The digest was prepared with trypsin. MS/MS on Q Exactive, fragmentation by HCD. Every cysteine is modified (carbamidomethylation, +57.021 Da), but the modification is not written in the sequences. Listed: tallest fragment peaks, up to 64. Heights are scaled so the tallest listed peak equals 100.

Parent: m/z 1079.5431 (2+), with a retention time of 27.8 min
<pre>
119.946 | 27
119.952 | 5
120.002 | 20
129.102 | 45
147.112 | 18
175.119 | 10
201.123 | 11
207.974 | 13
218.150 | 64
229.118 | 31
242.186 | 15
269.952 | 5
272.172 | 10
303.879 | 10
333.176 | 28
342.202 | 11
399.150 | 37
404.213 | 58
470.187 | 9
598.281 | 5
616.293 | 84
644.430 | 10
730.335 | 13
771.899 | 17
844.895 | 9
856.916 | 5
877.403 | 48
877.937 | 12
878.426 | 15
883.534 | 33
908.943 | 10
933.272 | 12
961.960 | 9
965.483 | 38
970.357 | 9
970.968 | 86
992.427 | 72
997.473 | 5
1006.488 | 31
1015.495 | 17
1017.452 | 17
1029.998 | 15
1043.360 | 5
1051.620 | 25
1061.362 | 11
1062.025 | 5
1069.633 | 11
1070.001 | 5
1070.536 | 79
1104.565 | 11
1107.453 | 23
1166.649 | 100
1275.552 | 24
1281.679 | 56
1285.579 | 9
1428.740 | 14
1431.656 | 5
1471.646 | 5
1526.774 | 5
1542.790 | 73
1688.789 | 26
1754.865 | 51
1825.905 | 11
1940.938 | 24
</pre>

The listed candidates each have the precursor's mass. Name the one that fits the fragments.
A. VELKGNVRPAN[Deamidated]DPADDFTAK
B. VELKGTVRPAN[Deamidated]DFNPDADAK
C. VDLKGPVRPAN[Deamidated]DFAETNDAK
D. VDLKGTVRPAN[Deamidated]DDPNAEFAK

B, i.e. VELKGTVRPAN[Deamidated]DFNPDADAK.

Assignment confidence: near certain, 99%
Annotated peaks: 129.102 -> y1-H2O, 147.112 -> y1, 201.123 -> a2, 218.150 -> y2, 229.118 -> b2, 242.186 -> LK internal, 333.176 -> y3, 342.202 -> b3, 399.150 -> PAN[Deamidated]D internal, 404.213 -> y4, 470.187 -> PDADA internal, 598.281 -> y6-H2O, 616.293 -> y6, 730.335 -> y7, 771.899 -> b14++, 844.895 -> y16++, 877.403 -> y8, 877.937 -> b16++, 883.534 -> b8, 908.943 -> y17++, 961.960 -> b18-H2O++, 965.483 -> y18++, 970.968 -> b18++, 992.427 -> y9, 997.473 -> b19-H2O++, 1006.488 -> b19++, 1029.998 -> y19++, 1051.620 -> b10, 1070.536 -> p-H2O++, 1107.453 -> y10, 1166.649 -> b11, 1275.552 -> y12, 1281.679 -> b12, 1428.740 -> b13, 1431.656 -> y13, 1542.790 -> b14, 1688.789 -> y16, 1754.865 -> b16, 1825.905 -> b17, 1940.938 -> b18